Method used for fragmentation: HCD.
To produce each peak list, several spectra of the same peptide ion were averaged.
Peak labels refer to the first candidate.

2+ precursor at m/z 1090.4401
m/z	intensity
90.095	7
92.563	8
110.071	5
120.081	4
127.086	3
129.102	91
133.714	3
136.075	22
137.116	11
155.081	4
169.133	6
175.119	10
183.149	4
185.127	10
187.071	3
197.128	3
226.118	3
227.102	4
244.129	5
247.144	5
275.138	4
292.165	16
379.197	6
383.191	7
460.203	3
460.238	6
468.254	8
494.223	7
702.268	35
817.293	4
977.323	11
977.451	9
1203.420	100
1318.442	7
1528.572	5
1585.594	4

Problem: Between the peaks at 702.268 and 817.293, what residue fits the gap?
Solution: Taking the difference yields 115.025, in agreement with aspartate (D), residue mass 115.027.

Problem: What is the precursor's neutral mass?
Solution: 2178.866 Da, found by subtracting 1.00728 from the m/z and multiplying the difference by 2.

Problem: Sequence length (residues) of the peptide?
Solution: Residue count: 18.

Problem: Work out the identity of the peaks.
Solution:
127.09 → internal-GP-28
136.08 → immonium Y
155.08 → internal-GP
175.12 → y(1)
227.10 → internal-PE
275.14 → b(2)-17
292.17 → b(2)
379.20 → b(3)
383.19 → internal-GPLD
494.22 → b(4)
702.27 → y(5)
817.29 → y(6)
977.32 → y(7)
977.45 → b(9)
1203.42 → y(9)
1318.44 → y(10)
1528.57 → y(12)
1585.59 → y(13)

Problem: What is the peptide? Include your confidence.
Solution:
1. YKSDTGPLDPEC(+57.02)DC(+57.02)YTCR (0.99)

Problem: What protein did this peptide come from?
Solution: Queuine tRNA-ribosyltransferase (tgt, P0A847), residues 291 to 308.